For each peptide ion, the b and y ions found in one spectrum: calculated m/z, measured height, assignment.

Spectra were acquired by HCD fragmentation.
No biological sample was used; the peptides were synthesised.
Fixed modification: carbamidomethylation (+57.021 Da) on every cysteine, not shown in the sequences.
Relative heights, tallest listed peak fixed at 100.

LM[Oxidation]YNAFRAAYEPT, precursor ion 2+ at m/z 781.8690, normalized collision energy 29
[
217.118 <100> = y2
1346.620 <26> = b11
261.127 <15> = b2
1302.611 <15> = y11
1217.577 <7> = b10
120.066 <6> = y1
1054.514 <5> = b9
527.761 <4> = b9^2+
954.468 <4> = y8
1139.548 <4> = y10
492.242 <3> = b8^2+
1025.505 <3> = y9
346.161 <2> = y3
424.190 <2> = b3
609.292 <2> = b10^2+
807.400 <2> = y7
673.814 <1> = b11^2+
912.440 <1> = b7
]

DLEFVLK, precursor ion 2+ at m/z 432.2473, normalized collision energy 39
[
260.197 <100> = y2
147.113 <69> = y1
635.376 <31> = y5
229.118 <27> = b2
359.265 <27> = y3
506.334 <27> = y4
]

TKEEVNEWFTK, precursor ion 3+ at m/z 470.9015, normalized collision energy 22
[
395.229 <100> = y3
581.308 <97> = y4
710.351 <63> = y5
488.235 <56> = b4
824.394 <54> = y6
587.304 <40> = b5
248.160 <33> = y2
351.177 <25> = b6^2+
147.113 <23> = y1
412.701 <22> = y6^2+
230.150 <20> = b2
415.698 <20> = b7^2+
830.389 <18> = b7
701.346 <15> = b6
294.155 <14> = b5^2+
655.325 <13> = y10^2+
291.158 <11> = y4^2+
355.679 <6> = y5^2+
244.621 <5> = b4^2+
508.738 <5> = b8^2+
359.193 <4> = b3
198.118 <3> = y3^2+
632.796 <3> = b10^2+
1016.468 <3> = b8
923.462 <2> = y7
]

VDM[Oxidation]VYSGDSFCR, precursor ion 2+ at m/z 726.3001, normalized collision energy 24
[
991.394 <100> = y8
828.331 <76> = y7
362.138 <56> = b3
741.298 <33> = y6
1090.462 <30> = y9
461.206 <25> = b4
619.252 <24> = y10^2+
624.270 <16> = b5
569.250 <11> = y4
676.766 <7> = y11^2+
684.277 <7> = y5
711.302 <5> = b6
335.150 <4> = y2
482.218 <4> = y3
175.119 <3> = y1
215.103 <3> = b2
1237.498 <3> = y10
883.350 <2> = b8
]

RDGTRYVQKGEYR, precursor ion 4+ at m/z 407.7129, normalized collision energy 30
[
524.246 <100> = y4
488.752 <66> = b8^2+
424.722 <63> = b7^2+
338.182 <61> = y2
375.188 <32> = b6^2+
293.656 <25> = b5^2+
467.225 <23> = y3
552.799 <22> = b9^2+
652.341 <19> = y5
387.876 <12> = b10^3+
175.119 <11> = y1
272.135 <10> = b2
326.674 <7> = y5^2+
430.890 <6> = b11^3+
452.905 <5> = y11^3+
491.248 <5> = y12^3+
521.769 <4> = y8^2+
329.157 <2> = b3
430.204 <2> = b4
440.238 <2> = y7^2+
581.310 <2> = b10^2+
780.400 <2> = y6
262.627 <1> = y4^2+
]

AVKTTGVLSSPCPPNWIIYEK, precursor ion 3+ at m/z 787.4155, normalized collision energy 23
[
580.311 <100> = y9^2+
708.853 <96> = y11^2+
1159.615 <79> = y9
944.541 <33> = b10
657.393 <20> = b7
1201.625 <18> = b12
1416.698 <18> = y11
752.369 <16> = y12^2+
770.477 <15> = b8
439.219 <14> = y3
1062.562 <14> = y8
552.303 <11> = y4
857.509 <10> = b9
601.316 <7> = b12^2+
1319.645 <7> = y10
852.427 <6> = y14^2+
385.742 <5> = b8^2+
660.326 <5> = y10^2+
904.972 <5> = b17^2+
147.113 <4> = y1
1031.519 <4> = y18^2+
171.113 <3> = b2
276.155 <3> = y2
429.258 <3> = b9^2+
665.387 <3> = y5
755.390 <3> = b15^2+
848.430 <3> = b16^2+
851.466 <3> = y6
400.255 <2> = b4
501.303 <2> = b5
531.785 <2> = y8^2+
558.325 <2> = b6
795.885 <2> = y13^2+
961.514 <2> = b18^2+
965.509 <2> = y7
1095.567 <2> = y19^2+
1503.730 <2> = y12
299.208 <1> = b3
472.774 <1> = b10^2+
]